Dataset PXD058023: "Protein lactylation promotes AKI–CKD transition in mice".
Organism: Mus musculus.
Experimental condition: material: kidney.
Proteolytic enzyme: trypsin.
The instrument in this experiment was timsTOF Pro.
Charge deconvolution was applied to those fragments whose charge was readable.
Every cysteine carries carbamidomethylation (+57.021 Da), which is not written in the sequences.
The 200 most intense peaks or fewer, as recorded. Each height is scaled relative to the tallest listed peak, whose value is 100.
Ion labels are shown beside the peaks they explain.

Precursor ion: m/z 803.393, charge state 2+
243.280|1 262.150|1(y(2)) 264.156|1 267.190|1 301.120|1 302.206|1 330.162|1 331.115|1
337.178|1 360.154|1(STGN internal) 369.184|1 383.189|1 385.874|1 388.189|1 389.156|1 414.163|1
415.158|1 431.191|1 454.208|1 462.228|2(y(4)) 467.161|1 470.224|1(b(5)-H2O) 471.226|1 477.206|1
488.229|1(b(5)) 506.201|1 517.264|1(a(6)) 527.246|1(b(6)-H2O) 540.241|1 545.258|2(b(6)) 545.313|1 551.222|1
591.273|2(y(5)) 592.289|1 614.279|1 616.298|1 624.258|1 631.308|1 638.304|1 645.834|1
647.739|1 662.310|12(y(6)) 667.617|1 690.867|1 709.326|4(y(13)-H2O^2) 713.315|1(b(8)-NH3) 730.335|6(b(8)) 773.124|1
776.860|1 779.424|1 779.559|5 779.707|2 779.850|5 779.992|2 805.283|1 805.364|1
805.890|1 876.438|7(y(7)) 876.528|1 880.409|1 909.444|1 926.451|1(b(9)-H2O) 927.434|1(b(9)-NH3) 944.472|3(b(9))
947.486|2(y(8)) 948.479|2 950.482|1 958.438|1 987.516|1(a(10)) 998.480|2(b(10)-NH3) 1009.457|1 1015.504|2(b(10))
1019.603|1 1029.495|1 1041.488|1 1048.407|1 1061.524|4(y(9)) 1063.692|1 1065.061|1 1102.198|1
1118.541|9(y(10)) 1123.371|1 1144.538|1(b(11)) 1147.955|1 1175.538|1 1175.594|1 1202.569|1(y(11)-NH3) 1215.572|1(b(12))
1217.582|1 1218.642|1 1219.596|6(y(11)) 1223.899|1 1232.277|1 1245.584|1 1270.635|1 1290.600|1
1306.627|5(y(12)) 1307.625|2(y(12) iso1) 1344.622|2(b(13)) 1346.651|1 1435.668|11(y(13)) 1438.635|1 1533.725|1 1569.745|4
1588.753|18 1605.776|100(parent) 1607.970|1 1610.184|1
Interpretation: AVESTGNAK(hib)AEAESR
Confidence in the match: 0.90
Modifications: hydroxyisobutyrylation on K9
Elemental formula: C64H108N20O28
Theoretical neutral mass: 1604.7642 Da
Explained intensity: 73%
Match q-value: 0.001
Neutral mass: 1604.771 Da
Peptide ends: one end was not made by the enzyme
Order taken from the database: A1-V2, S14-R15